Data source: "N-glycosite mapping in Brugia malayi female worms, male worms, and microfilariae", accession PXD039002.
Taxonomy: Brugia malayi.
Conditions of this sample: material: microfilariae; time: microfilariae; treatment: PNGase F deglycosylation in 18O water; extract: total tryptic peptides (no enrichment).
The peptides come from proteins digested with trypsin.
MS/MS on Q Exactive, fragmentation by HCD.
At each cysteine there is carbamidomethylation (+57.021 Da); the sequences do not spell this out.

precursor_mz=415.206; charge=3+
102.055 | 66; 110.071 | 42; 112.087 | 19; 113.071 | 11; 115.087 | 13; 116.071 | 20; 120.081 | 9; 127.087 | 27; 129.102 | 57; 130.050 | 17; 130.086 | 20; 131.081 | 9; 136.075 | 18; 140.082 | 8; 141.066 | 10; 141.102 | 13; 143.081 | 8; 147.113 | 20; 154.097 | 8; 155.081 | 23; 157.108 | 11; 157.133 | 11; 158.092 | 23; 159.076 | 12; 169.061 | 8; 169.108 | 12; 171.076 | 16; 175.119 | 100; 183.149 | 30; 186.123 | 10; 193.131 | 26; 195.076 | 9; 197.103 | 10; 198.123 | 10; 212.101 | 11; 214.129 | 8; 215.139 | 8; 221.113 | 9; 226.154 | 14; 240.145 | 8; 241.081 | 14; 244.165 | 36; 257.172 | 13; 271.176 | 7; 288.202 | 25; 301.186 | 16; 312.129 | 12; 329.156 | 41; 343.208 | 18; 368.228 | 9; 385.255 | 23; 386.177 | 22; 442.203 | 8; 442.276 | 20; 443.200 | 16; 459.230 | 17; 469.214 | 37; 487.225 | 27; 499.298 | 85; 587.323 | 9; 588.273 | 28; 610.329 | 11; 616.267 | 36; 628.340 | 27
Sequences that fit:
1. RGDGTEEGGPIR [very strong, 99%]
Molecular formula: C49H82N18O20
Intensity explained: 59%
Backbone bonds with an ion: 10 of 11
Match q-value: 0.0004
From protein: Fibronectin type III domain containing protein (Bm4801, A0A7I4KJM1)
Taxon: Brugia malayi
Identified fragments:
y1	175.119
y2	288.202
y3	385.255
y3^2	193.131
y4	442.276
y5	499.298
y6	628.340
b2	214.129
b3	329.156
b4	386.177
b5	487.225
b6	616.267
y1-H2O	157.108
y1-NH3	158.092
y2-NH3	271.176
y3-NH3	368.228
y6-H2O	610.329
b2-NH3	197.103
b3-NH3	312.129
b5-H2O	469.214
a5	459.230
a6	588.273
internal GP-CO	127.087
internal GT-CO	131.081
internal GT-H2O	141.066
internal GP	155.081
internal GT	159.076
internal GGP	212.101
immonium E	102.055
immonium R-NH3	112.087